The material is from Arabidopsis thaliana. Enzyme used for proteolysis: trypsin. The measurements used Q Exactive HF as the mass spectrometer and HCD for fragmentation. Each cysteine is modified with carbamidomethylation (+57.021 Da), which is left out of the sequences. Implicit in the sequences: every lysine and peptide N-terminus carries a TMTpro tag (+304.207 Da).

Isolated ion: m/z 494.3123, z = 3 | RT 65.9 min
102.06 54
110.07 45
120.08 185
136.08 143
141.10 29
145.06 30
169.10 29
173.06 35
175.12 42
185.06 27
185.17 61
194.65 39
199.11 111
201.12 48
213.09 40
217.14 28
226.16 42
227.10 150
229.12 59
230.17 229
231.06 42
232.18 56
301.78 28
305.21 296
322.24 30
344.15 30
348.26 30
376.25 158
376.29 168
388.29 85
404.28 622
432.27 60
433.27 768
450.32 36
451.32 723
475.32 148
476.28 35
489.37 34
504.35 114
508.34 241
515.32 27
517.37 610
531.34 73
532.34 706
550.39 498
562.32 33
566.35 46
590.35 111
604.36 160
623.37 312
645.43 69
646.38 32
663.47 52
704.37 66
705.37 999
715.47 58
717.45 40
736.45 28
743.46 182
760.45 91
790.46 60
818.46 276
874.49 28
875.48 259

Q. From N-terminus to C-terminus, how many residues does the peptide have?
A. The peptide is 8 residues long.

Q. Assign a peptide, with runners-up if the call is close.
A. AVDDLIVK (prob. 99%)

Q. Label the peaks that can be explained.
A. 705.37 [b4], 451.32 [y1], 550.39 [y2], 305.21 [intact tag], 818.46 [b5], 376.25 [b1], 475.32 [b2], 590.35 [b3], 790.46 [a5], 663.47 [y3], 226.16 [y1^2], 344.15 [int(DDL)], 348.26 [a1]